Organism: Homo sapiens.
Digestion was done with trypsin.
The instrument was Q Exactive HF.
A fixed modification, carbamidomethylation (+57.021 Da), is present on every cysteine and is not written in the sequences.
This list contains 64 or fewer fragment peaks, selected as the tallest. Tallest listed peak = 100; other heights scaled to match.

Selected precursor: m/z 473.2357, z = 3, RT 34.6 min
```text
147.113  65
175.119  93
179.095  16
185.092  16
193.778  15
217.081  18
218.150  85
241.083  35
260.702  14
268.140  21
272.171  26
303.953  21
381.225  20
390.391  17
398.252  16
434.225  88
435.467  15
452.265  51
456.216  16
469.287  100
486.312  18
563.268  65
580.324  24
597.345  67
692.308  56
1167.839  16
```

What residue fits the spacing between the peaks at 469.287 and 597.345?
Peak-to-peak difference 128.058; matches glutamine (Q), residue mass 128.059.

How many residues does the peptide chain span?
12 amino acid residues.

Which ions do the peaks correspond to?
147.113 y1 +K | 218.150 y2 +A | 434.225 y4 +SE | 563.268 y5 +E | 692.308 y6 +E | 398.252 b3 +QRL | 469.287 b4 +A | 597.345 b5 +Q | 268.140 b2-NH3 | 381.225 b3-NH3 | 452.265 b4-NH3 | 580.324 b5-NH3 | 217.081 ES internal

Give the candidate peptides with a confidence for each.
QRLAQEEESEAK, probability 99%

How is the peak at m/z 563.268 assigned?
Ion: y5. m/z: 563.268. Corresponds to the last 5 residues (ESEAK), charge 1+.

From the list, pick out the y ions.
y1, y2, y4, y5 and y6.

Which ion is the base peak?
The signal at m/z 469.287 is annotated b4: the first 4 residues (QRLA), charge 1+.